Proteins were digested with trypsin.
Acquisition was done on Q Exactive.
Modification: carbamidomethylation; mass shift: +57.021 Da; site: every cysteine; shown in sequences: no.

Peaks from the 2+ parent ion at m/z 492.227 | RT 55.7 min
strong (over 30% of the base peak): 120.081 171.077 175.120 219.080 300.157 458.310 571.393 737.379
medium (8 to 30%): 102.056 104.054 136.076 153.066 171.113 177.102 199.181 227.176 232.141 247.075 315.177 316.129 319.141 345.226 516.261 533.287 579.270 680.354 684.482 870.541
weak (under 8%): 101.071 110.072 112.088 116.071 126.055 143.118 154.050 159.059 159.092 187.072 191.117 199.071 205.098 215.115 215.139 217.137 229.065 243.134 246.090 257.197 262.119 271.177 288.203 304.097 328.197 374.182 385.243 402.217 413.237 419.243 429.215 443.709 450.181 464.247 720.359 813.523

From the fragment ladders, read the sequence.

The 2+ precursor at m/z 492.227 corresponds to a neutral mass of 982.439 Da.

y series (read from the C-terminus; start 19.018, water plus a proton):
y1 175.120: +156.102 = R
y2 288.203: +113.083 = L/I
y3 419.243: +131.040 = M
y4 533.287: +114.044 = N
y5 680.354: +147.067 = F
y6 737.379: +57.025 = G
The gap from the last y ion to the whole peptide (MH+) is 246.07, which corresponds to a gap that fits D + M (order open)

We read the b series from the N-terminus, starting from a proton (1.007):
b2 247.075: +246.068 = a gap that fits D + M (order open)
b3 304.097: +57.022 = G

These steps get as far as <246.068>GFNMLR, leaving the gaps open. L stands for leucine or isoleucine, which have the same mass.

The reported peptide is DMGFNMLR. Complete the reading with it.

Gap 246.068 -> DM (246.067)
Its calculated mass is 982.436 Da, and the precursor gives 982.439.

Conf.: 99%
What each peak is:
175.12: y1
288.20: y2
419.24: y3
533.29: y4
680.35: y5
737.38: y6
247.08: b2
304.10: b3
271.18: y2-NH3
402.22: y3-NH3
516.26: y4-NH3
720.36: y6-NH3
229.07: b2-H2O
219.08: a2
319.14: int(GFN)
450.18: int(MGFN)
104.05: Imm-M
112.09: Imm-R-NH3
120.08: Imm-F
Likely also present: LGELIIIGR, 2+, precursor 492.32. Ions: b2 171.11, y2 232.14, b3 300.16, y3 345.23, b4 413.24, y4 458.31, y5 571.39, y6 684.48, y7 813.52, y8 870.54